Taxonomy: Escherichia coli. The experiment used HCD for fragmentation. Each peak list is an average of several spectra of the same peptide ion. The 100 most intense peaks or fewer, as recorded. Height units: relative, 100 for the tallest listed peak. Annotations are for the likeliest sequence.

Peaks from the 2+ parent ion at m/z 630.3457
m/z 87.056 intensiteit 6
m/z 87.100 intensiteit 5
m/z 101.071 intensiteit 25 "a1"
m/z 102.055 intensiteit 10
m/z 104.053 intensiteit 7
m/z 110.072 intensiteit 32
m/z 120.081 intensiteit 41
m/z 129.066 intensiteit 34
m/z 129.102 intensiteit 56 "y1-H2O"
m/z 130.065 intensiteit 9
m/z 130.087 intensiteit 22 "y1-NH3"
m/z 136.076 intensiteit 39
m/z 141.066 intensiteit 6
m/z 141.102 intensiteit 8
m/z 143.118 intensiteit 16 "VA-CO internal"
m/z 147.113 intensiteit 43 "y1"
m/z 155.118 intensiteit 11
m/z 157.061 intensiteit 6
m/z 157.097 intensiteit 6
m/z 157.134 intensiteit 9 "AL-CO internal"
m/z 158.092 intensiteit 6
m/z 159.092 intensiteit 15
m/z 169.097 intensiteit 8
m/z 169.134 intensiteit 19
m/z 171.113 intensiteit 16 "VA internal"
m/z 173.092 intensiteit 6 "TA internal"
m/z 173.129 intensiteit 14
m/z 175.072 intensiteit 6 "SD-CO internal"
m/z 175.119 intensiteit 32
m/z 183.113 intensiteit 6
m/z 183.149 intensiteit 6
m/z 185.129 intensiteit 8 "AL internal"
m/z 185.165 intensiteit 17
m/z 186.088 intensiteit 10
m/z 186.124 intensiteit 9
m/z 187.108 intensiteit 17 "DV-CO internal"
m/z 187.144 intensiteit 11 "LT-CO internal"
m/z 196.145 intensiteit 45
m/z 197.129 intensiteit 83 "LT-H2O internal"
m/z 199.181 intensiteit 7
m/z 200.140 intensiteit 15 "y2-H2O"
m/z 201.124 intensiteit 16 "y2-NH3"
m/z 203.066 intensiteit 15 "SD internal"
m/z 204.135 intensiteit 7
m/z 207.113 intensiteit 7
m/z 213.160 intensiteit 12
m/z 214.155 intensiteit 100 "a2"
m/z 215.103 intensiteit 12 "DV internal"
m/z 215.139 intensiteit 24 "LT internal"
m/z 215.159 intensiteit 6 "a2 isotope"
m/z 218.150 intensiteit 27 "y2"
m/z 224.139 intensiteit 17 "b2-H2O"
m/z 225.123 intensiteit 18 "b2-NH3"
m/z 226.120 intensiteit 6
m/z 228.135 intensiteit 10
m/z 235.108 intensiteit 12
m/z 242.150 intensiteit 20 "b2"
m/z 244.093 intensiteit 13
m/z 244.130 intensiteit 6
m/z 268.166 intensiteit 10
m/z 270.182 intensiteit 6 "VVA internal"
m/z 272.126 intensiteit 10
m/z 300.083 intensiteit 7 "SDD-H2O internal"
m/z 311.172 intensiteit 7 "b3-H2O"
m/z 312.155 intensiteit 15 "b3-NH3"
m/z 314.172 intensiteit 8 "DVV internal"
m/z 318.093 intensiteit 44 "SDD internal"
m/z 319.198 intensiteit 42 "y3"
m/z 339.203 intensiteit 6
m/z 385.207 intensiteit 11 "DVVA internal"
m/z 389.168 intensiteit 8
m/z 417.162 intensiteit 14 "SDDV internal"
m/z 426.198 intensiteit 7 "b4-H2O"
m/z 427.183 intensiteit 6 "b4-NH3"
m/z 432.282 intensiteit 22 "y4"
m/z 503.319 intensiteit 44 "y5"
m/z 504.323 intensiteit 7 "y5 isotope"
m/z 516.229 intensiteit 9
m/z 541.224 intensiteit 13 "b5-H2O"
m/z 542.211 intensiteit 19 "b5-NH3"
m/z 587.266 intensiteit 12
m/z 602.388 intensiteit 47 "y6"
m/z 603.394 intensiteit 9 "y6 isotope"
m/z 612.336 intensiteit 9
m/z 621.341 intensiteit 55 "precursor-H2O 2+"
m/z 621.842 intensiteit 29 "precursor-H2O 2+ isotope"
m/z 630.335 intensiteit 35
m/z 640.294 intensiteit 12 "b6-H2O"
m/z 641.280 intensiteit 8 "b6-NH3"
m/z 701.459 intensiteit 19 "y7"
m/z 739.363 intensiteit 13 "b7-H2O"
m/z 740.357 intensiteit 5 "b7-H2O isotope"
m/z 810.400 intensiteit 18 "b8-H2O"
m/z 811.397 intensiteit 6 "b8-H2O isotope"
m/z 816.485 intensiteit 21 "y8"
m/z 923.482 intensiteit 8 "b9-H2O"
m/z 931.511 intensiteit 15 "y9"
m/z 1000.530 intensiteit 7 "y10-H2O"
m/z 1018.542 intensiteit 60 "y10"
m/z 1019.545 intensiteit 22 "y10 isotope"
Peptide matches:
1. QISDDVVALTAK, 99%
PTMs: none | Formula: C54H94N14O20 | Calculated monoisotopic mass: 1258.6769 Da | Species: Escherichia coli